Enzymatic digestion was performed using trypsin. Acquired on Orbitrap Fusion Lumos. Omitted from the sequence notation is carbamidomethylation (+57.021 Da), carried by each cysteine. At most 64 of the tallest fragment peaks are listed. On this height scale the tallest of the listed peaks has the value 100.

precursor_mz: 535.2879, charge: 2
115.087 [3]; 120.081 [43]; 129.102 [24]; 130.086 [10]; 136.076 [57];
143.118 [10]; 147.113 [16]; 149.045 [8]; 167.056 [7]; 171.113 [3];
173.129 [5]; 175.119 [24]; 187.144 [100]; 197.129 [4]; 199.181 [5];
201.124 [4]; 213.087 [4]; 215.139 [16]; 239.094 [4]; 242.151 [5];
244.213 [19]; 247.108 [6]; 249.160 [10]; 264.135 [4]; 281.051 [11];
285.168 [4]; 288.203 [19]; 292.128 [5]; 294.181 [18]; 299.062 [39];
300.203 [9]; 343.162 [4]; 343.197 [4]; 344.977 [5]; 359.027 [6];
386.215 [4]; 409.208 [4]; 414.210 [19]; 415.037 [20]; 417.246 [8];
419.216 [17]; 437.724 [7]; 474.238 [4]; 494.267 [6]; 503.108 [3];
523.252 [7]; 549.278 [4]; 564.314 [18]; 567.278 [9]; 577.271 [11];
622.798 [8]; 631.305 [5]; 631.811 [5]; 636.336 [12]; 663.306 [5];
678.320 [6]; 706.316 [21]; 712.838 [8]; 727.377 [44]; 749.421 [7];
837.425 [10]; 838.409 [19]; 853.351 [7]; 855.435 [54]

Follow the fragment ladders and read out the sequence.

At charge 2+, a precursor m/z of 535.2879 gives a neutral mass of 1068.561 Da.

From the C-terminus, the y series, with water plus one proton (19.018) as its origin:
y1 175.119: +156.101 = R
y2 288.203: +113.084 = L/I
y3 417.246: +129.043 = E
y4 564.314: +147.068 = F
y5 727.377: +163.063 = Y
y6 855.435: +128.058 = Q
Beyond the last y ion, up to the whole peptide (MH+): 214.13 = possibly L/I + T (order not shown)

b series, N-terminal end first, starting from the mass of a proton (1.007):
b2 215.139: +214.132 = possibly L/I + T (order not shown)
b3 343.197: +128.058 = Q

These steps get as far as {214.132}QYFELR, leaving the gaps open. Any L could be I.

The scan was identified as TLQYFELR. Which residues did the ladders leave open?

Gap 214.132 -> TL (214.132)
Peptide mass: 1068.560 Da (calculated).

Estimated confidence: 99%
Peak assignments: 120.081 [imm F] | 136.076 [imm Y] | 175.119 [y(1)] | 187.144 [a(2)] | 197.129 [b(2)-H2O] | 215.139 [b(2)] | 242.151 [int. LQ] | 264.135 [int. QY-CO] | 288.203 [y(2)] | 292.128 [int. QY] | 343.197 [b(3)] | 417.246 [y(3)] | 419.216 [y(6)-H2O²⁺] | 564.314 [y(4)] | 727.377 [y(5)] | 837.425 [y(6)-H2O] | 838.409 [y(6)-NH3] | 855.435 [y(6)]
Probably co-isolated: RQEYEM[Oxidation]LLNDFK [z=3] - 147.113 [y(1)] | 285.168 [b(2)] | 294.181 [y(2)] | 409.208 [y(3)] | 414.210 [b(3)] | 523.252 [y(4)] | 577.271 [b(4)] | 636.336 [y(5)] | 706.316 [b(5)] | 749.421 [y(6)] | 853.351 [b(6)]